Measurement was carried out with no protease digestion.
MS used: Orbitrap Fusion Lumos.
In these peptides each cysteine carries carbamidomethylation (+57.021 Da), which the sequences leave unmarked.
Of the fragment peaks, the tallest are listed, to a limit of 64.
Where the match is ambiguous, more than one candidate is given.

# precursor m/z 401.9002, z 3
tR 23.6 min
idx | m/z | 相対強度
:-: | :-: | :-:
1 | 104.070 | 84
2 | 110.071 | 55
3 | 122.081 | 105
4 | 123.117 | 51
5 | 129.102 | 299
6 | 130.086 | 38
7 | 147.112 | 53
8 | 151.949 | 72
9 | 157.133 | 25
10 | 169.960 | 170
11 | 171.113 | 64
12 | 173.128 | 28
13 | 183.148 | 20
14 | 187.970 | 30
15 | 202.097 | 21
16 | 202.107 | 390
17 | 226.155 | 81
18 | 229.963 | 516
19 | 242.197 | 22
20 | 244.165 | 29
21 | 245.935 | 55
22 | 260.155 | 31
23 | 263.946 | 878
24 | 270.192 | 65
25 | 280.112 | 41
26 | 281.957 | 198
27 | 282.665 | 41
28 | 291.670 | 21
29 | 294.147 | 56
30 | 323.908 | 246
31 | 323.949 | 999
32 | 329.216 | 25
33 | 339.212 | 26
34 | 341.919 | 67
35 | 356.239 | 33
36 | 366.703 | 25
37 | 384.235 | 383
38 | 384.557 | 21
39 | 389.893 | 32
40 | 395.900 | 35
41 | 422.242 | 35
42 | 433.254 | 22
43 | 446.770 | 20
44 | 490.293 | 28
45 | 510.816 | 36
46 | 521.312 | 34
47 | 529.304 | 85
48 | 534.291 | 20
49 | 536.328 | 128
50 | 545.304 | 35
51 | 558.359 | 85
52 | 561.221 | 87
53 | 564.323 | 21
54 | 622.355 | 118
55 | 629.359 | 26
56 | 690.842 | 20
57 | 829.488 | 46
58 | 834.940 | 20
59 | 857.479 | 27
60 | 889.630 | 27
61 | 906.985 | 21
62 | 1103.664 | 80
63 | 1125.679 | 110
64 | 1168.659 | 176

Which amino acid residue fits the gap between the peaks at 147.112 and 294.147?
Observed difference: 147.035. Matching residue: methionine (M) with oxidation. Residue mass: 147.035.

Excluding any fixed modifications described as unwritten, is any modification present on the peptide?
Yes; oxidation on M9.

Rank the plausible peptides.
#1 RINPTTVKM(+15.99)K (confident, 99%)

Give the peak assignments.
y1 147.112; y2 294.147; y3 422.242; y4 521.312; y5 622.355; b2 270.192; b3 384.235; b5++ 291.670; y1-H2O 129.102; y1-NH3 130.086; y5-CH4SO 558.359; b5-H2O 564.323; b5-H2O++ 282.665; b8-H2O++ 446.770; a2 242.197; a3 356.239; p-H2O+++ 395.900

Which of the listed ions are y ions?
y1, y2, y3, y4 and y5.

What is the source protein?
A-kinase anchor protein 9 (AKAP9, Q99996), residues 904 to 913.

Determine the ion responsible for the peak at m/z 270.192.
That peak, m/z 270.192, is b2: the first 2 residues (RI), charge 1+.

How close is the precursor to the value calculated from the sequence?
theoretical_mz=401.9008; error=-1.5 ppm.